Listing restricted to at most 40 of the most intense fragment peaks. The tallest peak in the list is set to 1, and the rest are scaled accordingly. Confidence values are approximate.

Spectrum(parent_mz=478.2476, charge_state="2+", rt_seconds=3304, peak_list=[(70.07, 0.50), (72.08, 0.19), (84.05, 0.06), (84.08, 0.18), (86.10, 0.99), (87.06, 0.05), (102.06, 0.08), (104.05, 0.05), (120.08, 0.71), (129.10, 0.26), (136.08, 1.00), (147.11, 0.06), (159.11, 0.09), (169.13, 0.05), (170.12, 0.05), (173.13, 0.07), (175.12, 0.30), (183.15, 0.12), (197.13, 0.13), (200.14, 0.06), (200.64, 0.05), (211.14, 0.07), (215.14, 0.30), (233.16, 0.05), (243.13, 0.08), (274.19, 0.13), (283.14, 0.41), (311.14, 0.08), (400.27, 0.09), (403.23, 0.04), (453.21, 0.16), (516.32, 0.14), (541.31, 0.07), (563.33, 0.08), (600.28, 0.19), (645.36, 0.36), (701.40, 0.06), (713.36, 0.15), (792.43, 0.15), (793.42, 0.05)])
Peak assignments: 136.08 [Imm-Y] | 86.10 [Imm-L/I] | 120.08 [Imm-F] | 283.14 [a2] | 645.36 [y5] | 175.12 [y1] | 215.14 [int(EL-CO)] | 72.08 [Imm-V] | 792.43 [y6] | 516.32 [y4] | 274.19 [y2] | 102.06 [Imm-E] | 311.14 [b2] | 243.13 [int(EL)] | 84.05 [Imm-E-H2O] | 403.23 [y3]
Plausible peptides:
#1 YFELEVR	almost certain
PTMs: none
Formula: C45H66N10O13
Calculated mass: 954.4811 Da
Error: -0.5 ppm
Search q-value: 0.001
Protein: Protein scribble homolog (SCRIB, Q14160)
Protein positions: 1360-1366
Organism: Homo sapiens
Neutral mass: 954.481 Da

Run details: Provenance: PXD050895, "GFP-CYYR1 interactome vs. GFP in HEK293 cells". The biological source of the sample is Homo sapiens. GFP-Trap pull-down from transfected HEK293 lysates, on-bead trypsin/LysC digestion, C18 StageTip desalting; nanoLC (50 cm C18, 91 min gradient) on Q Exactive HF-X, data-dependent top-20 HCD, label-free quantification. Sample details: strain: HEK293; material: cell lysate; extract: GFP-Trap affinity pull-down. Enzyme used for proteolysis: trypsin. Instrument used: Q Exactive HF-X. Fragmentation used: HCD.